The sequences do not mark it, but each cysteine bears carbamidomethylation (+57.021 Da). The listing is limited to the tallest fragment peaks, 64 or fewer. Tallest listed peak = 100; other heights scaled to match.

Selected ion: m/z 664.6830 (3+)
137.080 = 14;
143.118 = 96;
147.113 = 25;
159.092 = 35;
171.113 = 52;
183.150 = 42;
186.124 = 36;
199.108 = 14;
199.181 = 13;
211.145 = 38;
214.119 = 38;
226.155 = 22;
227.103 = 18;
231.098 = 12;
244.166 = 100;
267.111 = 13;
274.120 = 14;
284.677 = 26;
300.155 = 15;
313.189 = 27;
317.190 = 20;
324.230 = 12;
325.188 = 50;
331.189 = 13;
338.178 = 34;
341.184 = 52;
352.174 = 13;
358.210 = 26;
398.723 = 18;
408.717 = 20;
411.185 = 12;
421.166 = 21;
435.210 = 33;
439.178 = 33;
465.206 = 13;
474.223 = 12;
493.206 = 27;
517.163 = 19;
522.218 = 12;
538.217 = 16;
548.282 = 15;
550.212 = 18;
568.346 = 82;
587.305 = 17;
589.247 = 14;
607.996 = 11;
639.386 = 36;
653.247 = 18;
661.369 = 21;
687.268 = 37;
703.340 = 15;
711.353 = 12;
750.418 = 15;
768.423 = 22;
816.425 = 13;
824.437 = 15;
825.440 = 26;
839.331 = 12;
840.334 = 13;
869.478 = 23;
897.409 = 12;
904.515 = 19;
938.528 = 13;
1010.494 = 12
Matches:
1. VAPEEHPILLTEAPLNPK with an aluminium ion in place of three protons (+23.958 Da); the site is not settled (confidence 90%)
Measured neutral mass: 1991.027 Da
Annotation: 143.118 [a2], 147.113 [y1], 171.113 [b2], 183.150 [int(PI-CO)], 211.145 [int(PI)], 226.155 [y2-H2O], 231.098 [int(TE)], 244.166 [y2], 267.111 [int(EH)], 284.677 [y5(2+)], 324.230 [int(PIL)], 325.188 [int(PLN)], 341.184 [y3-NH3], 358.210 [y3], 421.166 [b4], 517.163 [int(PE[Cation:Al]EH)], 522.218 [a5], 550.212 [b5], 568.346 [y5], 639.386 [y6], 687.268 [b6], 750.418 [y7-H2O], 768.423 [y7], 869.478 [y8], 897.409 [b8], 1010.494 [b9]

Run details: The sample was digested using trypsin. Spectra from Q Exactive HF.